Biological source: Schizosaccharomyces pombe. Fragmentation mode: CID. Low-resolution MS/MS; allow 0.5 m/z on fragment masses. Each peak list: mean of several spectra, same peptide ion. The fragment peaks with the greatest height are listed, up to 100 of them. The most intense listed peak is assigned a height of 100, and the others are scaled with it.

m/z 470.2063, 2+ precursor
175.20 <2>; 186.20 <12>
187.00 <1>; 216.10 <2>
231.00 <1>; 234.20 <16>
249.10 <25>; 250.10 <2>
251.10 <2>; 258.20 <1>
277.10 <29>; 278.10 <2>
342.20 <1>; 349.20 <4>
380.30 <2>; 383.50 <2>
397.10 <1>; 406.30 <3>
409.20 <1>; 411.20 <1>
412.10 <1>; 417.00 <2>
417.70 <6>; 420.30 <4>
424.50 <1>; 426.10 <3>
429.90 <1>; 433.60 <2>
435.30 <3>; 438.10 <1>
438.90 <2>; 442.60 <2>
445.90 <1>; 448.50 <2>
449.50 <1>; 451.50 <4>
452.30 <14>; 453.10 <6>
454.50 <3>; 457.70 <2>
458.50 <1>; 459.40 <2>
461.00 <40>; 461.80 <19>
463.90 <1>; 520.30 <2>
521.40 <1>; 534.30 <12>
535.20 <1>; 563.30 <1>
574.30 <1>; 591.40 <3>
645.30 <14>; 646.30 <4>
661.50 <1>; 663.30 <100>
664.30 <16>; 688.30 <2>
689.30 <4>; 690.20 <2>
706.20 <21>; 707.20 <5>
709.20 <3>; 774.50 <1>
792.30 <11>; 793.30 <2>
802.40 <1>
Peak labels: 234.20 y2 +SK, 349.20 y3 +D, 420.30 y4 +A, 534.30 y5 +N, 663.30 y6 +E, 792.30 y7 +E, 277.10 b2 +FE, 406.30 b3 +E, 591.40 b5 +NA, 706.20 b6 +D, 645.30 y6-H2O, 689.30 b6-NH3, 249.10 a2, 461.00 precursor-H2O++, 535.20 y5 isotope, 664.30 y6 isotope, 690.20 b6-NH3 isotope, 707.20 b6 isotope
Peptide call: FEENADSK
Reliability: 99%
PTMs: none
Elemental formula: C39H58N10O17
Taxon: Schizosaccharomyces pombe